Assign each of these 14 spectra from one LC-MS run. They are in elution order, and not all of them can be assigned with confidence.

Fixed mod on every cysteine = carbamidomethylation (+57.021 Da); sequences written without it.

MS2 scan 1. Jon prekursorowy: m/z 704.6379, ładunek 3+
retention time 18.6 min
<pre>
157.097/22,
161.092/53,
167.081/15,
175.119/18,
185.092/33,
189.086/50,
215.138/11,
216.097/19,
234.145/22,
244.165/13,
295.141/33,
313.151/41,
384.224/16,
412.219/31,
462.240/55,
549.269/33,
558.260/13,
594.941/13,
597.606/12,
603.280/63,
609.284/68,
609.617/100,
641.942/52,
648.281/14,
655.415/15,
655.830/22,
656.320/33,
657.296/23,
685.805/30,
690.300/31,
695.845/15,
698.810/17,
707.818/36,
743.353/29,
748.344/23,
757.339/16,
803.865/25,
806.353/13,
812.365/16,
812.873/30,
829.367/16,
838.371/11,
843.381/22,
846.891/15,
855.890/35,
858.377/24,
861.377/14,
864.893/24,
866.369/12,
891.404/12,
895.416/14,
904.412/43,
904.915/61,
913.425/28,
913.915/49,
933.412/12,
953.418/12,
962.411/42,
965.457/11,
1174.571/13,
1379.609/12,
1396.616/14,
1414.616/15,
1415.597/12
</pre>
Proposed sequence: STPSQVTS(ph)EEKDGHSPMSK
Reliability: 90%
Runners-up: STPSQVT(ph)SEEKDGHSPMSK (prob. 5%)
These differ only in where the modification sits.
Formula: C82H135N24O37PS
Error: +1.9 ppm
What each peak is (top candidate):
a(2) 161.09
b(2) 189.09
y(2) 234.15
int(PSQ-H2O) 295.14
int(PSQ) 313.15
int(PSQV) 412.22
y(4) 462.24
y(5) 549.27
y(10)++ 558.26
y(17)+++ 641.94
y(12)-H3PO4++ 657.30
y(13)-H3PO4++ 707.82
y(7) 743.35
y(8) 858.38
y(16)-H3PO4++ 864.89
y(17)-H3PO4++ 913.43
y(17)++ 962.41
y(13)-H3PO4 1414.62

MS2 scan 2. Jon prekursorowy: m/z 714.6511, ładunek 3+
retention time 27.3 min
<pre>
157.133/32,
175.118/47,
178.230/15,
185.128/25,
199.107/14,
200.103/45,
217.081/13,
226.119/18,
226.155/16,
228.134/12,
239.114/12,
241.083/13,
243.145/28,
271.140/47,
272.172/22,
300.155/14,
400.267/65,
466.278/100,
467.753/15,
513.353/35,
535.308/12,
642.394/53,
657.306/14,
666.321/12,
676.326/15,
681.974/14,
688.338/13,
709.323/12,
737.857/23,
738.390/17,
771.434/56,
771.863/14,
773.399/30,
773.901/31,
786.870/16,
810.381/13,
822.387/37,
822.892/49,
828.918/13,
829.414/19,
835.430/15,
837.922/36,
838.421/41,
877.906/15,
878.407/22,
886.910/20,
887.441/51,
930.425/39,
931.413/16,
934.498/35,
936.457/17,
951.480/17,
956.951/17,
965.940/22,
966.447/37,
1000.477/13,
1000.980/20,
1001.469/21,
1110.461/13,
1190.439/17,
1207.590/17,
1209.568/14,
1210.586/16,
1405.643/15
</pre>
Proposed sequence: IASETHS(ph)EGSEYEELPKR
Reliability: 90%
Runners-up: IASETHSEGS(ph)EYEELPKR (prob. 5%)
These differ only in where the modification sits.
Formula: C87H137N24O37P
Error: +0.0 ppm
What each peak is (top candidate):
a(2) 157.13
y(1) 175.12
b(2) 185.13
y(3) 400.27
y(7)++ 467.75
y(4) 513.35
y(5) 642.39
y(6) 771.43
y(13)-H3PO4++ 771.86
y(14)-H3PO4++ 822.39
y(14)-H3PO4++ M+1 822.89
y(15)-H3PO4++ 886.91
y(16)-H3PO4++ 930.43
y(7) 934.50
y(17)-H3PO4++ 965.94
y(17)-H3PO4++ M+1 966.45
b(11)-H3PO4 1110.46
b(11)-H2O 1190.44
y(10) 1207.59
y(12)-H3PO4 1405.64

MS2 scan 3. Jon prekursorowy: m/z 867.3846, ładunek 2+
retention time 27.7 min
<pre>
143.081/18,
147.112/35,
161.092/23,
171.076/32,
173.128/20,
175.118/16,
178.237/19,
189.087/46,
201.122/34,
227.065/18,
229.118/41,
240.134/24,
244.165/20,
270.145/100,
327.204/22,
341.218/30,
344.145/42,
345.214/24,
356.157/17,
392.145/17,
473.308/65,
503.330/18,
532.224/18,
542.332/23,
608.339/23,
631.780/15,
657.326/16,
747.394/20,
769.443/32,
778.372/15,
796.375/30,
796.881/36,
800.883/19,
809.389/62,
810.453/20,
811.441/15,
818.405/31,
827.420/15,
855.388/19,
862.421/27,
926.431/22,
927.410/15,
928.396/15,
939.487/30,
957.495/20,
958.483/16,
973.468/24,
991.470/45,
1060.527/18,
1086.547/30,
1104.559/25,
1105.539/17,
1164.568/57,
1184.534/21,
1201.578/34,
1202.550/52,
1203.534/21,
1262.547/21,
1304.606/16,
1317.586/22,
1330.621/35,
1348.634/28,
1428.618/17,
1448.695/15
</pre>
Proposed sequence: STVEDFEANTS(ph)PTKK
Reliability: 98%
Runners-up: n/a
Formula: C70H113N18O31P
Error: -0.6 ppm
What each peak is:
y(1) 147.11
a(2) 161.09
b(2)-H2O 171.08
b(2) 189.09
b(3)-H2O 270.15
int(PTK) 327.20
int(VED) 344.15
int(EDF) 392.15
y(4) 473.31
b(5) 532.22
y(5)-H3PO4 542.33
y(7) 855.39
y(8) 926.43
y(9)-H3PO4 957.50
y(10)-H3PO4 1104.56
y(10)-H2O 1184.53
y(10) 1202.55
y(12)-H3PO4 1348.63

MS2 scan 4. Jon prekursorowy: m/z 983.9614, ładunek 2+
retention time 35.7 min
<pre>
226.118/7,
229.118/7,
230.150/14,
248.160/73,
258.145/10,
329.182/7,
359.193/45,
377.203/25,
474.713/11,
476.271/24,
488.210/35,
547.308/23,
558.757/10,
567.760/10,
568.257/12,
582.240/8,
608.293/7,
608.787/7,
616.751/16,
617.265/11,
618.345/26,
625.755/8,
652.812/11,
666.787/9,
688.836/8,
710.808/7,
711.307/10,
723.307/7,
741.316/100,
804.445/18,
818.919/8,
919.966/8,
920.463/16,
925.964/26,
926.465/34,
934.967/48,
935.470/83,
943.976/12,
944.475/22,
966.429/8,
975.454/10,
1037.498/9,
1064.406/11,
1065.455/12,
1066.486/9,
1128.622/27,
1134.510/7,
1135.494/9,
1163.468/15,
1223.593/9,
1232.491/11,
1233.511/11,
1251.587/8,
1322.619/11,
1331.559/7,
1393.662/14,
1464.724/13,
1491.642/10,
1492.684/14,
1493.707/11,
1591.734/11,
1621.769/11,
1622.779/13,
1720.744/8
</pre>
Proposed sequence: SEDRPSS(ph)PQVSVAAVETK
Reliability: 80%
Runners-up: SEDRPS(ph)SPQVSVAAVETK (prob. 20%)
These differ only in where the modification sits.
What each peak is (top candidate):
int(PQ) 226.12
int(VE) 229.12
y(2)-H2O 230.15
y(2) 248.16
int(SVA) 258.15
int(SVAA) 329.18
y(3)-H2O 359.19
y(3) 377.20
y(4) 476.27
b(4) 488.21
y(5) 547.31
b(10)++ 582.24
b(11)-H2O++ 616.75
y(6) 618.35
b(11)++ 625.76
b(13)++ 710.81
b(13)++ M+1 711.31
b(7)-H3PO4 741.32
y(8) 804.45
precursor-H3PO4++ 934.97
precursor-H3PO4++ M+1 935.47
b(9)-H3PO4 966.43
precursor-NH3++ 975.45
b(9) 1064.41
y(11) 1128.62
b(10) 1163.47
b(11)-H2O 1232.49
b(12)-H3PO4 1251.59
b(12)-H2O 1331.56
b(14)-H3PO4 1393.66
b(14) 1491.64
b(16)-H3PO4 1621.77
b(16)-H3PO4 M+1 1622.78

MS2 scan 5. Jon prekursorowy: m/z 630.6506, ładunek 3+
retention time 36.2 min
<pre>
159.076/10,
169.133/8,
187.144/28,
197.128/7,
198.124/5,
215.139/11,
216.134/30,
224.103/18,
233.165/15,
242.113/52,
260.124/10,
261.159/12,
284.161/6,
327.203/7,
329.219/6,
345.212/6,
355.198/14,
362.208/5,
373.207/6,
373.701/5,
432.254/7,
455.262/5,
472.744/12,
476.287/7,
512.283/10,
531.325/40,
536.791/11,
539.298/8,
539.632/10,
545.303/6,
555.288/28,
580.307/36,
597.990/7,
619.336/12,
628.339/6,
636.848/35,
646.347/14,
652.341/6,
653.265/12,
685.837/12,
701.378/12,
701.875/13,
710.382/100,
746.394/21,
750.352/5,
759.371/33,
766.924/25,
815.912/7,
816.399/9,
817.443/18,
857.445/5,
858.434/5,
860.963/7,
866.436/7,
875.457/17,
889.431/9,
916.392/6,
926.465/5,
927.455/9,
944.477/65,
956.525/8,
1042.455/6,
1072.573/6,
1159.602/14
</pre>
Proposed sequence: ASTIFLSKS(ph)QTDVREK
Reliability: 95%
Runners-up: n/a
Formula: C78H133N22O30P
Error: +0.2 ppm
What each peak is:
b(2) 159.08
int(TI-CO) 187.14
int(TI-H2O) 197.13
int(SK-H2O) 198.12
int(TI) 215.14
int(SK) 216.13
int(IF-CO) 233.17
b(3)-H2O 242.11
b(3) 260.12
int(IF) 261.16
int(LSK) 329.22
a(4) 345.21
b(4)-H2O 355.20
int(TIF) 362.21
b(4) 373.21
y(3) 432.25
y(8)-H3PO4++ 472.74
int(FLSK) 476.29
y(4) 531.33
y(9)-H3PO4++ 536.79
y(10)-H3PO4++ 580.31
precursor-H3PO4+++ 597.99
y(5)-H2O 628.34
y(11)-H3PO4++ 636.85
y(5) 646.35
y(11)++ 685.84
y(12)-H3PO4++ 710.38
y(12)++ 759.37
y(13)-H3PO4++ 766.92
y(13)++ 815.91
y(14)-H3PO4++ 817.44
y(7)-H2O 857.45
y(7)-NH3 858.43
y(15)-H3PO4++ 860.96
y(14)++ 866.44
y(7) 875.46
y(8)-H3PO4 944.48
y(8) 1042.46
y(9)-H3PO4 1072.57
y(10)-H3PO4 1159.60

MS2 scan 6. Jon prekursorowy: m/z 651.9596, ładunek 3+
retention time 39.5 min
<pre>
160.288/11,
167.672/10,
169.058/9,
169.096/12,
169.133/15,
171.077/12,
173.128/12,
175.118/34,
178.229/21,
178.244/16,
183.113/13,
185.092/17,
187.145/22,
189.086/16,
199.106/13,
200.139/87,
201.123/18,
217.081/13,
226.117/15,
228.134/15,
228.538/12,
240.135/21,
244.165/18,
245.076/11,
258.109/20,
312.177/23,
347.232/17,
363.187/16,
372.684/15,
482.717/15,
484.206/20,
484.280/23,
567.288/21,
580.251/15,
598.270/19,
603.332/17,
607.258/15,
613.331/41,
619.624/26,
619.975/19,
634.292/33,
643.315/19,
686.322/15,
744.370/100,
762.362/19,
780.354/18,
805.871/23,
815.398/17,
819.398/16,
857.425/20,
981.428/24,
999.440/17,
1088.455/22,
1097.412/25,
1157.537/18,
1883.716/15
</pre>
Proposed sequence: NLKESS(ph)DENLMEHSLK
Reliability: 45%
Runners-up: NLKES(ph)SDENLMEHSLK (prob. 45%)
These differ only in where the modification sits.
What each peak is (top candidate):
a(2) 200.14
b(2) 228.13
y(3) 347.23
y(6)++ 372.68
y(4) 484.28
y(5) 613.33
y(12)-H3PO4++ 686.32
y(6) 744.37
b(9)-H3PO4 999.44
b(9) 1097.41

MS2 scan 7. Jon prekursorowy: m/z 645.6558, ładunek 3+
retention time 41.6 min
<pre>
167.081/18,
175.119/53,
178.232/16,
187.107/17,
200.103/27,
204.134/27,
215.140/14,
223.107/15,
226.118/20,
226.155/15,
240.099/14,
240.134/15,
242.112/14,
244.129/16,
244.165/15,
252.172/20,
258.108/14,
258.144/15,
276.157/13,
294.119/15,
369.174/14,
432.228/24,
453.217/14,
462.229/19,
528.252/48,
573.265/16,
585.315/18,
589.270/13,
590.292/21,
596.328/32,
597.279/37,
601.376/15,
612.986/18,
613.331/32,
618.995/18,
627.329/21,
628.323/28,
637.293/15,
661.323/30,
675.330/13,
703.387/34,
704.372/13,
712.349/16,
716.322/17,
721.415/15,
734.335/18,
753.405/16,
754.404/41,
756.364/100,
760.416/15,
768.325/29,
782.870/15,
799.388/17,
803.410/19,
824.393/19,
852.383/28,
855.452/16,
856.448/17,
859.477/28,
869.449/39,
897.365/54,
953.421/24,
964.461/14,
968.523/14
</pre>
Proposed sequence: RANADVEIITPRS(ph)PMGK
Reliability: 99%
Runners-up: n/a
Formula: C78H136N25O28PS
Error: +0.6 ppm
What each peak is:
y(2)-NH3 187.11
y(2) 204.13
y(4) 432.23
b(5) 528.25
b(6) 627.33
b(13)-H3PO4++ 703.39
y(7)-H3PO4 754.40
b(7) 756.36
y(7) 852.38
y(8)-H3PO4 855.45
y(8)-H3PO4 M+1 856.45
b(8) 869.45
y(8) 953.42

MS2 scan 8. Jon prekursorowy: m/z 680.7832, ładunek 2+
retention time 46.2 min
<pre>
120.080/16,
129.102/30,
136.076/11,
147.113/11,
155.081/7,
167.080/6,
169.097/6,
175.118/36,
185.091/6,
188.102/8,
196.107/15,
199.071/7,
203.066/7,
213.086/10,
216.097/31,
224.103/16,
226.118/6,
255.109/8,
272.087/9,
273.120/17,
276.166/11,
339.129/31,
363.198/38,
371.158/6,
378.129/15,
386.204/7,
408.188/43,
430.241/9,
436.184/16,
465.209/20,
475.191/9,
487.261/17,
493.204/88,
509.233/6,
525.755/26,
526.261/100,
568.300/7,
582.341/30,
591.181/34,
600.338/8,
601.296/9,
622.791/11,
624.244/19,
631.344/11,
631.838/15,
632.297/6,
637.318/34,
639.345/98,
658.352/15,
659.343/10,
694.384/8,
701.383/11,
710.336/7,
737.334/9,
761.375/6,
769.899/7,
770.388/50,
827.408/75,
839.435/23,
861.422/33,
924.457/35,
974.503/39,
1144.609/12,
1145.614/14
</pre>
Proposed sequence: (pyro)-QTGS(ph)PGMIYSTR
Reliability: 99%
Runners-up: n/a
Formula: C54H86N15O22PS
Error: -0.9 ppm
What each peak is:
Imm-Y 136.08
int(PG) 155.08
y(1) 175.12
a(2) 185.09
b(2) 213.09
y(2) 276.17
b(4)-H3PO4 339.13
y(3) 363.20
b(5)-H3PO4 436.18
b(6)-H3PO4 493.20
y(4)-NH3 509.23
y(10)-H3PO4++ 525.76
y(4) 526.26
b(6) 591.18
b(7)-H3PO4 624.24
y(5) 639.35
b(8)-H3PO4 737.33
y(6) 770.39
y(7) 827.41
y(8) 924.46

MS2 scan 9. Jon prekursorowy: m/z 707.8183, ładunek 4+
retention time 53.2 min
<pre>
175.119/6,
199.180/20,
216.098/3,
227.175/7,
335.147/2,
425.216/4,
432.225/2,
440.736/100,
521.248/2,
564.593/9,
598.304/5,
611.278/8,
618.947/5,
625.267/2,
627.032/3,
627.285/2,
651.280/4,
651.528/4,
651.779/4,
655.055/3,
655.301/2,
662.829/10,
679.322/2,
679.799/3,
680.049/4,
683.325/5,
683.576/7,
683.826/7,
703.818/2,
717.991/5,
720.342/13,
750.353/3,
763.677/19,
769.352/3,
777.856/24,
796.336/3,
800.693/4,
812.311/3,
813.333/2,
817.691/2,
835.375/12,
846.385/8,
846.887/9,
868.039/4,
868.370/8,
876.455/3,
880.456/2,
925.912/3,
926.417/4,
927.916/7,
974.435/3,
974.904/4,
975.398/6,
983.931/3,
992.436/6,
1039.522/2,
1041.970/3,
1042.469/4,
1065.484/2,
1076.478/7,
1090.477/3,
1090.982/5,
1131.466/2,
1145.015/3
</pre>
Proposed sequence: LLSQHS(ph)VEYHDDELSDLRGESYR
Reliability: 90%
Runners-up: LLS(ph)QHSVEYHDDELSDLRGESYR (prob. 5%)
These differ only in where the modification sits.
Formula: C117H179N34O46P
Error: -0.3 ppm
What each peak is (top candidate):
y(1) 175.12
a(2) 199.18
int(SQ) 216.10
b(2) 227.18
y(3) 425.22
y(7)-NH3++ 432.23
y(7)++ 440.74
y(14)+++ 564.59
y(10)++ 598.30
y(5) 611.28
y(15)+++ 618.95
y(21)++++ 651.28
y(21)++++ M+1 651.53
y(21)++++ M+2 651.78
y(11)++ 662.83
precursor-H3PO4++++ 683.33
precursor-H3PO4++++ M+1 683.58
precursor-H3PO4++++ M+2 683.83
b(12)-H3PO4++ 703.82
y(12)++ 720.34
y(6)-NH3 750.35
y(13)++ 777.86
y(19)+++ 796.34
y(14)++ 846.39
y(14)++ M+1 846.89
y(21)+++ 868.04
y(21)+++ M+1 868.37
b(8)-H3PO4 876.46
y(7) 880.46
b(16)-H3PO4++ 925.91
b(16)-H3PO4++ M+1 926.42
y(15)++ 927.92
b(8) 974.44
b(16)++ 974.90
b(16)++ M+1 975.40
y(16)-NH3++ 983.93
y(16)++ 992.44
b(9)-H3PO4 1039.52
y(17)++ 1041.97
y(17)++ M+1 1042.47
y(18)-H3PO4++ 1076.48
y(19)-H3PO4++ 1145.02

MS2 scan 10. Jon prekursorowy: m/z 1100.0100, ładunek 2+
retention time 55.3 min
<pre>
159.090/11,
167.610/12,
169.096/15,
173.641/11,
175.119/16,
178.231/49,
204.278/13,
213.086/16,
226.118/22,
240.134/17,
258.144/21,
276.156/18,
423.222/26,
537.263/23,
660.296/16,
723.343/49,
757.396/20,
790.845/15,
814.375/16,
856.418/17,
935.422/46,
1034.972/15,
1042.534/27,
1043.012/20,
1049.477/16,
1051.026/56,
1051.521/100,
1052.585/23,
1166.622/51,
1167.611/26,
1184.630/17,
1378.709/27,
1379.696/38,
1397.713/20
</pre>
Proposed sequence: TKENRQS(ph)IINPDWNFEK
Reliability: 50%
Runners-up: T(ph)KENRQSIINPDWNFEK (prob. 35%)
These differ only in where the modification sits.
What each peak is (top candidate):
Imm-W 159.09
int(PD) 213.09
y(2)-H2O 258.14
y(2) 276.16
y(3) 423.22
y(4) 537.26
y(5) 723.34
b(6) 757.40
y(7) 935.42
y(8) 1049.48
precursor-H3PO4++ 1051.03
precursor-H3PO4++ M+1 1051.52
b(9)-H3PO4 1052.59
b(10)-H3PO4 1166.62
b(12)-H3PO4 1378.71

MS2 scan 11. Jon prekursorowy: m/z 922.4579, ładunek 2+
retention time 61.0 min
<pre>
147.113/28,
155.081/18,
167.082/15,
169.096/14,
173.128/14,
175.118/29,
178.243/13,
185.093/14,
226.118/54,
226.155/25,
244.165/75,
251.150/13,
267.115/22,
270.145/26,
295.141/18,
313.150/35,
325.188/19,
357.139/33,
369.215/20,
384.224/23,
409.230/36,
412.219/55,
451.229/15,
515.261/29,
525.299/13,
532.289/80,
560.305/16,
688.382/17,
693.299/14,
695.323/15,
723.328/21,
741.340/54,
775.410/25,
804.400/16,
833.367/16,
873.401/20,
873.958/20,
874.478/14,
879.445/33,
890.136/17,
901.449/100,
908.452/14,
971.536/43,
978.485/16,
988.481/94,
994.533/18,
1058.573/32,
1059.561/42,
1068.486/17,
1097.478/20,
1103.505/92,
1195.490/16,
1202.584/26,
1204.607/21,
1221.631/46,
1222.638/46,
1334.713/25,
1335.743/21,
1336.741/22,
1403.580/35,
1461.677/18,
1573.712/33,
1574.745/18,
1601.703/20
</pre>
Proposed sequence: SPQVLYSPVSPLS(ph)PHR
Reliability: 95%
Runners-up: n/a
Formula: C80H127N22O26P
Error: -0.9 ppm
What each peak is:
b(2)-H2O 167.08
y(1) 175.12
b(2) 185.09
b(3)-H2O 295.14
b(3) 313.15
int(PQV) 325.19
a(4) 384.22
y(3) 409.23
b(4) 412.22
b(5) 525.30
y(6)-H3PO4 688.38
b(7) 775.41
y(7) 873.40
y(8)-H3PO4 874.48
b(9) 971.54
y(10)-H3PO4 1058.57
y(11)-H3PO4 1221.63
y(11)-H3PO4 M+1 1222.64
y(12)-H3PO4 1334.71

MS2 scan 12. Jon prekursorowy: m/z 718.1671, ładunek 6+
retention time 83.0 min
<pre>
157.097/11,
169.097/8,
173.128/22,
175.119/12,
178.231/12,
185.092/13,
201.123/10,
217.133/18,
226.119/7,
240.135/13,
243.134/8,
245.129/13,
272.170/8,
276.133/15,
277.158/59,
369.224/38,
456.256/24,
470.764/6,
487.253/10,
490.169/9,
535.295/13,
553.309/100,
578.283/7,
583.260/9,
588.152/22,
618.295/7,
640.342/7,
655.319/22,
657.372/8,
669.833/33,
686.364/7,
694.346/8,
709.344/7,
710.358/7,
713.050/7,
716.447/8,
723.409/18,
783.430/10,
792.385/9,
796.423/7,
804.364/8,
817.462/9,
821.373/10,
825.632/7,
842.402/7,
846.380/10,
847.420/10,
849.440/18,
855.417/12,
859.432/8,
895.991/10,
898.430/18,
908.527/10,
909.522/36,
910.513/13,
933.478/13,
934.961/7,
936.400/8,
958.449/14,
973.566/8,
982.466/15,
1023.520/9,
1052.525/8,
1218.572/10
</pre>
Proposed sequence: GSLDSDNDDEKDPQHSSNATHHADKIPFLES(ph)LGLPSPPR
Reliability: 35%
Runners-up: GSLDSDNDDEKDPQHS(ph)SNATHHADKIPFLESLGLPSPPR (prob. 5%); GSLDSDNDDEKDPQHSS(ph)NATHHADKIPFLESLGLPSPPR (prob. 5%); GS(ph)LDSDNDDEKDPQHSSNATHHADKIPFLESLGLPSPPR (prob. 5%)
These differ only in where the modification sits.
What each peak is (top candidate):
y(1) 175.12
b(3)-H2O 240.14
y(2) 272.17
y(5)++ 277.16
y(3) 369.22
y(4) 456.26
int(PFLE) 487.25
y(5)-H2O 535.30
y(5) 553.31
y(7) 723.41

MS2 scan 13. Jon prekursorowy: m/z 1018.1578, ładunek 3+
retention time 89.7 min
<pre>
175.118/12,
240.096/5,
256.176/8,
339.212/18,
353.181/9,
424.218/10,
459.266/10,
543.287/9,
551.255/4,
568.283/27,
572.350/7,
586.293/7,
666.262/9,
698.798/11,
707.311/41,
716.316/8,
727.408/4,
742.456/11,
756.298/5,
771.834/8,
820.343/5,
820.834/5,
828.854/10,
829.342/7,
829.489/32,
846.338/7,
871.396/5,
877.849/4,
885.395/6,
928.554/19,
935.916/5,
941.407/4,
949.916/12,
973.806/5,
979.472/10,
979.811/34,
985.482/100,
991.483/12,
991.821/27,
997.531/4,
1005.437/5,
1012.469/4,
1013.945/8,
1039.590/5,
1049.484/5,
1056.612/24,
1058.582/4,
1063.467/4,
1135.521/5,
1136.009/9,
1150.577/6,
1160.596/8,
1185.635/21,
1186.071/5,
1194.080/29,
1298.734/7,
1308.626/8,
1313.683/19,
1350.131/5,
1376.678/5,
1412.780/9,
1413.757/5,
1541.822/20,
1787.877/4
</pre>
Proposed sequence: (pyro)-QQIAMSAIVRS(ph)PEHQPSAMSLLAPPSSR
Reliability: 55%
Runners-up: (pyro)-QQIAMS(ph)AIVRSPEHQPSAMSLLAPPSSR (prob. 35%)
These differ only in where the modification sits.
What each peak is (top candidate):
y(1) 175.12
b(2) 240.10
b(3) 353.18
b(4) 424.22
y(5) 543.29
y(7) 727.41
b(19)++ 1063.47
y(13) 1313.68
b(13)-H3PO4 1376.68
y(17)-NH3 1787.88

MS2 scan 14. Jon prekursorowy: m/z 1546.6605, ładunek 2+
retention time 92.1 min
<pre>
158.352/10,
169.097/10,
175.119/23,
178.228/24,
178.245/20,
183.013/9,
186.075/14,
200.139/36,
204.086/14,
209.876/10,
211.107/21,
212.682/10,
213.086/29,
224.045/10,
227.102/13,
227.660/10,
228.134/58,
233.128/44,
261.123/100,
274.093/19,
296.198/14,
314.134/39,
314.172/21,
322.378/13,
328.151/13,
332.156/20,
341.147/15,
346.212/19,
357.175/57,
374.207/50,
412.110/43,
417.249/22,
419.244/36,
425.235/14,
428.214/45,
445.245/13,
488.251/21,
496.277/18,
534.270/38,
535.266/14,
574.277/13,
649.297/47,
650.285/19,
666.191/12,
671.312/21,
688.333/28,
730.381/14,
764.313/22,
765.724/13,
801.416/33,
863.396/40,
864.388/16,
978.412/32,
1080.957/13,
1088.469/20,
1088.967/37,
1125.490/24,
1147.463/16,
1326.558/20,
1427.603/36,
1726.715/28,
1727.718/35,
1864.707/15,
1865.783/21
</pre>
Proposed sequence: NLEAPYIPDVSS(ph)PSDTSNFDVDDDMLR
Reliability: 75%
Runners-up: NLEAPYIPDVS(ph)SPSDTSNFDVDDDMLR (prob. 20%)
These differ only in where the modification sits.
What each peak is (top candidate):
int(AP) 169.10
y(1) 175.12
a(2) 200.14
b(2)-NH3 211.11
int(PD) 213.09
b(2) 228.13
int(PY-CO) 233.13
int(PY) 261.12
int(LEA) 314.17
b(3) 357.18
int(PYI) 374.21
y(3) 419.24
b(4) 428.21
int(APYI) 445.25
y(4) 534.27
y(5) 649.30
b(6)-NH3 671.31
b(6) 688.33
y(6) 764.31
b(7) 801.42
y(7) 863.40
y(8) 978.41
y(9) 1125.49
y(11) 1326.56
y(12) 1427.60
y(15) 1726.72
y(15) M+1 1727.72

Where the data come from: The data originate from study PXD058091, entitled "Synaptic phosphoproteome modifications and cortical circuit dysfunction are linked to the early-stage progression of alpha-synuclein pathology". Sampled organism(s): Mus musculus. Sample conditions: strain: C57; material: sensorimotor cortex homogenate; treatment: alpha-synuclein preformed fibrils; time: 3 months post-injection; extract: phosphopeptide enrichment (PolyMAC). Cleavage enzyme: trypsin. Note that the data were acquired on Orbitrap Fusion Lumos with HCD fragmentation.